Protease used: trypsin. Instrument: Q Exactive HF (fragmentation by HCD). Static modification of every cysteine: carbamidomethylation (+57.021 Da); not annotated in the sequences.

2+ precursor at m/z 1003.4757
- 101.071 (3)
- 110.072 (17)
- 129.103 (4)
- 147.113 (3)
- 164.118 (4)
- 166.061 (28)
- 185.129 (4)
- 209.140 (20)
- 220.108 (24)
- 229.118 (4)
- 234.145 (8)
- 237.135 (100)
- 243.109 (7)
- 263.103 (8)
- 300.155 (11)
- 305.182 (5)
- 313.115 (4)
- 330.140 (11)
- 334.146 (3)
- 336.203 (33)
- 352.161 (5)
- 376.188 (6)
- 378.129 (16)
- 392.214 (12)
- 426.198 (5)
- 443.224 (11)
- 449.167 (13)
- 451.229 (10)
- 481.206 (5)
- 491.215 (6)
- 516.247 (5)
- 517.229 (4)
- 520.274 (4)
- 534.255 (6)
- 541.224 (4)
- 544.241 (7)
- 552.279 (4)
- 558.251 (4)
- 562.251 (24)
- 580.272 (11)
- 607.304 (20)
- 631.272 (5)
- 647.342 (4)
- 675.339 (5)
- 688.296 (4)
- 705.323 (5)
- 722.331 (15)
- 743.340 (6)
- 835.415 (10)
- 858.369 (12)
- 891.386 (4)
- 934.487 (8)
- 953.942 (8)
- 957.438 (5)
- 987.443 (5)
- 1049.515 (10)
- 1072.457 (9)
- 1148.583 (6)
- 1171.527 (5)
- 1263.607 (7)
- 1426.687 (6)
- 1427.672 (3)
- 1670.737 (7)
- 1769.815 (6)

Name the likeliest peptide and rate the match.
VHVDEYDVDVIDSQSASK
Estimated confidence: secure

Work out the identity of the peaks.
y1 at 147.113 | y2 at 234.145 | y3 at 305.182 | y4 at 392.214 | y5 at 520.274 | y6 at 607.304 | y7 at 722.331 | y8 at 835.415 | y9 at 934.487 | y10 at 1049.515 | y11 at 1148.583 | y12 at 1263.607 | y13 at 1426.687 | y15 at 1670.737 | y16 at 1769.815 | y17^2 at 953.942 | b2 at 237.135 | b3 at 336.203 | b4 at 451.229 | b5 at 580.272 | b6 at 743.340 | b7 at 858.369 | b8 at 957.438 | b9 at 1072.457 | b10 at 1171.527 | y1-18 at 129.103 | y10-18^2 at 516.247 | y13-17^2 at 705.323 | a2 at 209.140 | a5 at 552.279 | int ID at 229.118 | int HVD at 352.161 | int HVDE at 481.206 | Q immonium at 101.071 | H immonium at 110.072

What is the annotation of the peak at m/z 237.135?
Peak at m/z 237.135, assigned b2: the first 2 residues (VH), charge 1+.